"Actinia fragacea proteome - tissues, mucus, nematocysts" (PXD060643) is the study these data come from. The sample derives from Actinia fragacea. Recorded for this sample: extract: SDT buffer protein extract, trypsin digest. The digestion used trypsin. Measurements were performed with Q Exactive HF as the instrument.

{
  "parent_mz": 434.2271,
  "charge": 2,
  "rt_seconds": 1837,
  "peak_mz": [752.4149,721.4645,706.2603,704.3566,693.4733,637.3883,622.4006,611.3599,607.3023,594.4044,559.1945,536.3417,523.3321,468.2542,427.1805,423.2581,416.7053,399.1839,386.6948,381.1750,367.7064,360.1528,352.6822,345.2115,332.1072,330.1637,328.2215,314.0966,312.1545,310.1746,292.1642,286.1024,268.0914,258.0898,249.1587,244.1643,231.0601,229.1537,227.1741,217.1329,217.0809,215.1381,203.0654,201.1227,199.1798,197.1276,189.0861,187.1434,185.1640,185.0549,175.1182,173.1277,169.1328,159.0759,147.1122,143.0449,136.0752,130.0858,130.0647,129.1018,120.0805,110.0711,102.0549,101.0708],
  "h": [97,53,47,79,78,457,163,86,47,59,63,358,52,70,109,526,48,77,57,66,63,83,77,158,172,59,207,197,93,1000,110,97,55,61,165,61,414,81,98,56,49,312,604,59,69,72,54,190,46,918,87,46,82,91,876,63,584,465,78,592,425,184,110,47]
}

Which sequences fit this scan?
  DDTLLYK, probability 99%

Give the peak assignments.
[(129.1018, "y1-H2O"), (130.0858, "y1-NH3"), (136.0752, "Imm-Y"), (147.1122, "y1"), (187.1434, "int TL-CO"), (189.0861, "int DT-CO"), (197.1276, "int TL-H2O"), (199.1798, "int LL-CO"), (203.0654, "a2"), (215.1381, "int TL"), (217.0809, "int DT"), (227.1741, "int LL"), (231.0601, "b2"), (292.1642, "y2-H2O"), (310.1746, "y2"), (312.1545, "int DTL-H2O"), (314.0966, "b3-H2O"), (328.2215, "int TLL"), (330.1637, "int DTL"), (332.1072, "b3"), (367.7064, "y6-H2O^2"), (423.2581, "y3"), (427.1805, "b4-H2O"), (536.3417, "y4"), (637.3883, "y5"), (752.4149, "y6")]